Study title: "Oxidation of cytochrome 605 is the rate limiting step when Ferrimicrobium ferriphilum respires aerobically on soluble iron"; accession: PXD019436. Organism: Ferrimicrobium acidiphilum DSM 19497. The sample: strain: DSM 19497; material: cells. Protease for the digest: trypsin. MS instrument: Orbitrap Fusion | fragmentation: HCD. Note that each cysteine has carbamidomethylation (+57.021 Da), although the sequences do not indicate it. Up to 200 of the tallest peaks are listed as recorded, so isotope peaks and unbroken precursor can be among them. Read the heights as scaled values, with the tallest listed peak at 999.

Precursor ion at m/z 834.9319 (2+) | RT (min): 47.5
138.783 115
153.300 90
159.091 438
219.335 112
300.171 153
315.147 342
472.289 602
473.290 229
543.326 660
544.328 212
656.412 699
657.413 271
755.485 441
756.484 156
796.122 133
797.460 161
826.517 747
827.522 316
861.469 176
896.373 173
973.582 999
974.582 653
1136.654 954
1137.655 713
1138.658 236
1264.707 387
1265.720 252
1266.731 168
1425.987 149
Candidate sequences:
- SMWQYFAVLAPSLR 0.99
Modifications: none | Calculated monoisotopic mass: 1667.8494 Da | Precursor mass error: -0.1 ppm | Explained intensity: 90% | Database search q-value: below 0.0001
Annotated peaks:
mz,ion
472.29,y4
543.33,y5
656.41,y6
755.49,y7
826.52,y8
973.58,y9
1136.65,y10
1264.71,y11
896.37,b7-H2O
315.15,int(WQ)
159.09,imm. W
473.29,y4 M+1
544.33,y5 M+1
657.41,y6 M+1
756.48,y7 M+1
827.52,y8 M+1
974.58,y9 M+1
1137.66,y10 M+1
1138.66,y10 M+2
1265.72,y11 M+1
1266.73,y11 M+2